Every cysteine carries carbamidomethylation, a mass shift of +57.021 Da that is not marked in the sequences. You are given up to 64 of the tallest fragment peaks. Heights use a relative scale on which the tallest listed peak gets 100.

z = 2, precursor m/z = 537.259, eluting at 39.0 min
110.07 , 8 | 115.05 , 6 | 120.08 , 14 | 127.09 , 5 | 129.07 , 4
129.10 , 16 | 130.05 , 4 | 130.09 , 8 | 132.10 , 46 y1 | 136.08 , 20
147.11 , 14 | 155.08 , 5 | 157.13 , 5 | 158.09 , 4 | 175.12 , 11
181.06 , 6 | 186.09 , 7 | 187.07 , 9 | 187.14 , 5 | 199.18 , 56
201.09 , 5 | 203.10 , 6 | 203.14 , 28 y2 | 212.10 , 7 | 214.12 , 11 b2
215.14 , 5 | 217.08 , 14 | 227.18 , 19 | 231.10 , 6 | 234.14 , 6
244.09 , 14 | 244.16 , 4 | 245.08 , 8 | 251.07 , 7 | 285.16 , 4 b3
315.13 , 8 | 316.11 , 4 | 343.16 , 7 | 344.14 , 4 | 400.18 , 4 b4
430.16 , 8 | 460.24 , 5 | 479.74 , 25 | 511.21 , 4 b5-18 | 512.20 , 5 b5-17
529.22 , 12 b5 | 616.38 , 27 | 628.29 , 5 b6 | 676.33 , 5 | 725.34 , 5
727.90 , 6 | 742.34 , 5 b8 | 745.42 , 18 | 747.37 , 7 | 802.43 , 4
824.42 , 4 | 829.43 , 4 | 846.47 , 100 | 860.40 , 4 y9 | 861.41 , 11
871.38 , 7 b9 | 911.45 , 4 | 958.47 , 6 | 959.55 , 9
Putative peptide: VNADEVGGEAL
Certainty: confident, 99%
Modified residues: none
Molecular formula: C44H72N12O19
Theoretical neutral mass: 1072.5037 Da
Intensity explained: 19%
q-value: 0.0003
Order not shown by the fragments: V1-N2

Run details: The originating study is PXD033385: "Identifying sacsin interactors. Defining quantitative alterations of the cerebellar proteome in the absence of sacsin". The study's record names Homo sapiens and Mus musculus. Recorded for this sample: strain: C57BL/6; material: cerebellum; genotype: Sacs knockout; extract: whole tissue lysate (8 M urea); method: Orbitrap Exploris 480. The digest was prepared with trypsin. Fragmentation type: HCD.